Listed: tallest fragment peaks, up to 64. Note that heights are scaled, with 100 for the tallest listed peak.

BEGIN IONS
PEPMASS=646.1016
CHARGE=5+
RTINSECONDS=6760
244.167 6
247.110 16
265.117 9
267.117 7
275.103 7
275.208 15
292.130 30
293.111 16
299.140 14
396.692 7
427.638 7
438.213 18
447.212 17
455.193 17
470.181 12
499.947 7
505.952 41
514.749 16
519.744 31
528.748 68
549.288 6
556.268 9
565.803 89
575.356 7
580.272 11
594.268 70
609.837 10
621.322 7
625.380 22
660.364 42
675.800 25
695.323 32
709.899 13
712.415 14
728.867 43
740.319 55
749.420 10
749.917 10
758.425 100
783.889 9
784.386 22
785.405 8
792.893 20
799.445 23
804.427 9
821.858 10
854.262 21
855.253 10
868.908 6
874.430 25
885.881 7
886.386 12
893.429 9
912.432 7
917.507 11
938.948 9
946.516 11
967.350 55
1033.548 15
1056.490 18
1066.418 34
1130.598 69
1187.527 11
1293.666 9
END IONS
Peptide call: GHRDTGAPTYMYEYQYYPSFSSPQRPK
Posterior probability: 99%
Modifications: none; Precursor error: +3.2 ppm; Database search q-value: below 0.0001; Protein: Carboxylesterase 1F (Ces1f, Q91WU0); Location: 434-460; Order not fixed by the main ion series: G1-A7, P23-R25, P26-K27
Peak assignments:
565.803: y10^2
594.268: b11^2
1130.598: y10
528.748: b10^2
740.319: b13^2
728.867: y12^2
695.323: b7
519.744: b10-H2O^2
292.130: int. YQ
874.430: y14^2
675.800: b12^2
799.445: y7
625.380: y5
784.386: y13-NH3^2
792.893: y13^2
1056.490: b10
438.213: b9-H2O^2
447.212: b9^2
455.193: int. YQY
247.110: int. TY-H2O
1033.548: y9
712.415: y6
886.386: b15^2 isotope
1187.527: b11
946.516: y8
821.858: b14^2
938.948: y15^2
893.429: b9
1293.666: y11
265.117: int. TY
783.889: y13-H2O^2
885.881: b15^2
396.692: b8^2
244.167: y2

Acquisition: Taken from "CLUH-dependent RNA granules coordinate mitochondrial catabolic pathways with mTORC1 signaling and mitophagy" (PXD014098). Source species: Mus musculus. Experimental condition: material: primary hepatocytes; genotype: liver-specific Cluh knockout. Protein cleavage by trypsin. Instrument and fragmentation method: Q Exactive, HCD.